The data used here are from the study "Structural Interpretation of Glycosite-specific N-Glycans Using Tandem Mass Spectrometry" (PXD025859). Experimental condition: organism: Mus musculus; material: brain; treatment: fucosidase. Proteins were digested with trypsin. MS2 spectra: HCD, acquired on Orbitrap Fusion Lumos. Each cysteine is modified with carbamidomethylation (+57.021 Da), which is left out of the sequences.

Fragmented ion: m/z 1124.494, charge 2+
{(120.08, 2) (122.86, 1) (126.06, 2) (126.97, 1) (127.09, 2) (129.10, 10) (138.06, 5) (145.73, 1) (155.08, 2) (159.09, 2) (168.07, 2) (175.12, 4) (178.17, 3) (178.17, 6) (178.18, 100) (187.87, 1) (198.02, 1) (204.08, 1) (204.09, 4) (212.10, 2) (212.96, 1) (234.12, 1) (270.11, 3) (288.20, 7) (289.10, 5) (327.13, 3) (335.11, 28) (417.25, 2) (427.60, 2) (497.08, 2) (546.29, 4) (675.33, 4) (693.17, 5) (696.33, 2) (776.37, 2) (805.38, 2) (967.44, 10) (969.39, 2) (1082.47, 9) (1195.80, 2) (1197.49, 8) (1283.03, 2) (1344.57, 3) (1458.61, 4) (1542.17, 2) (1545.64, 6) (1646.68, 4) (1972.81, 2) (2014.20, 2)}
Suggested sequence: FKGPGDTSNFDDYEEEEIR
Confidence in the match: 0.99
Calculated monoisotopic mass: 2246.9604 Da | Explained intensity: 27% | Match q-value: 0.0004 | Order not shown by the fragments: F1-K2, G3-D6, Y13-E14
What each peak is: 175.12 -> y1, 288.20 -> y2, 417.25 -> y3, 546.29 -> y4, 675.33 -> y5, 967.44 -> y7, 1082.47 -> y8, 1197.49 -> y9, 1344.57 -> y10, 1458.61 -> y11, 1545.64 -> y12, 1646.68 -> y13, 1972.81 -> y17, 212.10 -> GPG internal, 270.11 -> PGD internal, 327.13 -> GPGD internal, 120.08 -> F immonium